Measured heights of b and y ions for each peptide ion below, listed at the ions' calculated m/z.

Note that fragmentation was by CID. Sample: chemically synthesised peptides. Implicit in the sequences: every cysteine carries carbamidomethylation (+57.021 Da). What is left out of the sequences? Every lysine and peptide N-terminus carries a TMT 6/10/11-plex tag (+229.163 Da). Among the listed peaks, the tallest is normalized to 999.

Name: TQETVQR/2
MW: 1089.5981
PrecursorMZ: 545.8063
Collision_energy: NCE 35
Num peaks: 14
175.119 320 y1
252.150 90 y4++
303.178 230 y2
316.672 10 y5++
331.218 170 b1
402.246 90 y3
459.276 230 b2
503.294 999 y4
588.319 839 b3
632.336 180 y5
689.367 649 b4
760.395 430 y6
788.435 719 b5
916.494 869 b6

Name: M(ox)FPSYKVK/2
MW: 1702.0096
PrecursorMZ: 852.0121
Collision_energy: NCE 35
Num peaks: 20
376.276 450 y1
377.206 310 b1
475.344 130 y2
498.336 30 y4++
524.274 240 b2
541.852 30 y5++
590.379 300 y6++
614.844 70 b6++
621.327 50 b3
663.913 350 y7++
664.378 440 b7++
708.359 60 b4
832.602 240 y3
871.422 80 b5
995.665 70 y4
1082.697 100 y5
1179.750 999 y6
1228.680 120 b6
1326.819 370 y7
1327.748 410 b7

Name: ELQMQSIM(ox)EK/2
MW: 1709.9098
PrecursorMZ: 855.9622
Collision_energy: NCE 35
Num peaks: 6
376.276 999 y1
472.297 500 b2
600.355 999 b3
731.396 500 b4
1111.569 500 y7
1335.649 500 b9